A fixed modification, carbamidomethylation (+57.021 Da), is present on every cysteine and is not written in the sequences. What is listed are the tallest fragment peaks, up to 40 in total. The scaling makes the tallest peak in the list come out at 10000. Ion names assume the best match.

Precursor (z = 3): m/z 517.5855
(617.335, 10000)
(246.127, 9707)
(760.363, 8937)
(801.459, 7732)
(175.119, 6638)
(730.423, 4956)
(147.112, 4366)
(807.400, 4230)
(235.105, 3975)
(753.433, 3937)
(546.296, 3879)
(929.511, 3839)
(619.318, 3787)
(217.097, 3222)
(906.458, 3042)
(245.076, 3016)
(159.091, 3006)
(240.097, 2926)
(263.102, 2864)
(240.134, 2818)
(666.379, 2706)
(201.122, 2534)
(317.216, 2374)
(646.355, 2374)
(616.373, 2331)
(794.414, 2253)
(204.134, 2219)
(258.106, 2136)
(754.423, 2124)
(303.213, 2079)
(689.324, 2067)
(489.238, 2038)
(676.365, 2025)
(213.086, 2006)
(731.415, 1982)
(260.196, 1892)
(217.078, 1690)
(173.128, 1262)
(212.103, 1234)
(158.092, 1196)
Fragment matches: 147.11 [y1]; 303.21 [y2]; 546.30 [y4]; 617.34 [y5]; 730.42 [y6]; 801.46 [y7]; 929.51 [y8]; 263.10 [b2]; 235.11 [a2]
Assignment: FDETEQALANERK
Chance of being right: 0.99
Modifications: none
Calculated monoisotopic mass: 1549.7372 Da
Share of listed intensity explained: 32%
Bond coverage: 8 of 12
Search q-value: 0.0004
Protein match: Probable ATP-dependent RNA helicase DDX46 (DDX46, Q7L014)
Position in protein: 780-792
Organism: Homo sapiens
Neutral mass: 1549.735 Da
Order not shown by the fragments: F1-D2, E3-E5, N10-E11

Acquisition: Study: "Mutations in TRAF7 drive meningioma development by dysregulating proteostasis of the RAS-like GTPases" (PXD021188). The sample analysed here came from Homo sapiens. The study asks how loss of the E3 ubiquitin ligase TRAF7, mutated in meningioma, rewires the proteome of primary meningeal cells. These shotgun proteome runs likely compare TRAF7 knockdown (shTRAF7) with GFP control knockdown (shGFP), in triplicate. The sample: material: primary meningeal cells; extract: tryptic digest, total proteome. The proteins had been digested by trypsin. What were the spectra measured on? Q Exactive HF.